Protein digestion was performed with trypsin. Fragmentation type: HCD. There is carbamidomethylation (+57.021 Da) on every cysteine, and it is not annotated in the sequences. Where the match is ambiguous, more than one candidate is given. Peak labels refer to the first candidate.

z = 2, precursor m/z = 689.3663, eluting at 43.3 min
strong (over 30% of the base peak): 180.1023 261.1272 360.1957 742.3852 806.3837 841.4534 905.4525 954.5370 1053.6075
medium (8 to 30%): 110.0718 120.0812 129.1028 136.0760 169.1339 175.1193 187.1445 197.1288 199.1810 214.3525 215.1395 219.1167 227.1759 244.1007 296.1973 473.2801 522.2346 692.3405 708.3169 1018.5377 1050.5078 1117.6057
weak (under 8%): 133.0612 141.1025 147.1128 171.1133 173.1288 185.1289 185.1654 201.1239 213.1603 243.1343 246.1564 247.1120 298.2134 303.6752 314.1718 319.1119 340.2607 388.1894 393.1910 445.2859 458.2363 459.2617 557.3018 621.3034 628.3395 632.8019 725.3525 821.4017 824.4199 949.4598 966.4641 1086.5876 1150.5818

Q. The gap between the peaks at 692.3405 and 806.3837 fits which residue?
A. The residue matching the gap of 114.0432 is asparagine (N), residue mass 114.0429.

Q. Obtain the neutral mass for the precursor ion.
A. Result 1376.718 Da; calc: (m/z − 1.00728) × 2.

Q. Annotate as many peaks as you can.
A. {"y1": 175.1193, "b2-CH4SO": 197.1288, "y2": 246.1564, "b2": 261.1272, "b3-CH4SO": 296.1973, "b3": 360.1957, "y3": 393.1910, "a4": 445.2859, "y4-CH4SO": 458.2363, "int. M[+15.9949]VLV": 459.2617, "b4": 473.2801, "y4": 522.2346, "y5-CH4SO": 557.3018, "y5": 621.3034, "y6-CH4SO": 628.3395, "y6": 692.3405, "y7-CH4SO": 742.3852, "y7": 806.3837, "y8-CH4SO": 841.4534, "y8": 905.4525, "y9-CH4SO": 954.5370, "y9": 1018.5377, "y10-CH4SO": 1053.6075, "y10": 1117.6057}

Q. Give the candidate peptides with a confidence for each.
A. LM[+15.9949]VLVNAVEM[+15.9949]AR - 99%

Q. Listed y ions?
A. y1, y2, y3, y4, y5, y6, y7, y8, y9 and y10.

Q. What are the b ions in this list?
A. b2, b3 and b4.

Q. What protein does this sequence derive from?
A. DNA polymerase delta catalytic subunit (POLD1, P28340, Homo sapiens), residues 526 to 537.